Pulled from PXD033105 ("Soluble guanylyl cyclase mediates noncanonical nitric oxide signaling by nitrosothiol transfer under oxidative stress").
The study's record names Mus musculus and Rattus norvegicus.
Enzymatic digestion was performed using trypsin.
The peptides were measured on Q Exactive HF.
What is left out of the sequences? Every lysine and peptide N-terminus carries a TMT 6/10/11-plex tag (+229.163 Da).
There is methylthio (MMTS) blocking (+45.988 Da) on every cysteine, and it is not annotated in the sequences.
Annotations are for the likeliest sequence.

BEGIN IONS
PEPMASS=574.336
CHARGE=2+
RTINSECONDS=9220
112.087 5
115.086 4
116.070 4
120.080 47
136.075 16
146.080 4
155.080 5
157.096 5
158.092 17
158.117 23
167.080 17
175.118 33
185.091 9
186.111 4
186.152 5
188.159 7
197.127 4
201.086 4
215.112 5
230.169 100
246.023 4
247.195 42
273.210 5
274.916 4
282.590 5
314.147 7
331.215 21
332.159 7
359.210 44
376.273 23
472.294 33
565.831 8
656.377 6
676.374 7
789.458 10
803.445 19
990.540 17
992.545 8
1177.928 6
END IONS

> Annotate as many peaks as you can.
- y1+, 175.118
- b1+, 359.210
- b2+, 472.294
- b4+, 676.374
- b5+, 789.458
- y1-NH3+, 158.092
- a1+, 331.215
- imm R-NH3, 112.087
- imm F, 120.080
- cleaved tag, 230.169

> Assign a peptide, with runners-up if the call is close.
ELFGLSPR
Probability: 0.85
Also possible: ELPSFLGR - 0.10
More than one peptide fits the precursor and some of the fragments.